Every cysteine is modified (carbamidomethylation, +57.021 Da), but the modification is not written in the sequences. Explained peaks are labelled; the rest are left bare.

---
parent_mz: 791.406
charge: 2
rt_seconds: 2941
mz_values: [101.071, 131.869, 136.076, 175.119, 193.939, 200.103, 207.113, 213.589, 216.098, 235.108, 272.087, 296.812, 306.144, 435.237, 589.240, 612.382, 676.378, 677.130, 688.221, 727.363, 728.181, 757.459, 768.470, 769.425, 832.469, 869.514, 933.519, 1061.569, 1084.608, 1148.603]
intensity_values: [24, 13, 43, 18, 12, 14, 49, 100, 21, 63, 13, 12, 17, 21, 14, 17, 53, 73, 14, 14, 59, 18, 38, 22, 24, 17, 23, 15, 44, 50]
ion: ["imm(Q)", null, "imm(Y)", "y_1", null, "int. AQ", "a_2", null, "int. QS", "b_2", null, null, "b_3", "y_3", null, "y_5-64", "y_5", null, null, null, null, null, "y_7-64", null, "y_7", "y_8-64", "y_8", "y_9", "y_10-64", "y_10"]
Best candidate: AYAQSQTGVQILM[+15.9949]R
Reliability: 99%
Elemental formula: C67H112N20O22S
Theoretical neutral mass: 1580.7981 Da
Explained intensity: 60%
Backbone bonds with an ion: 9 of 13
Protein: Box C/D snoRNA protein 1 (Znhit6, Q3UFB2)
Neutral mass: 1580.797 Da
Residues whose order the peaks leave open: A1-Y2, G8-V9, Q10-I11, L12-M13

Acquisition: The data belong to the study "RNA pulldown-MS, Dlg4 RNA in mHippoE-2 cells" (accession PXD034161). Species sampled: Mus musculus. Recorded for this sample: strain: mHippoE-2; material: hippocampal cell line lysate; extract: RNA pulldown, streptavidin-agarose, biotin elution. Enzymatic digestion was performed using trypsin. Instrument | Q Exactive HF.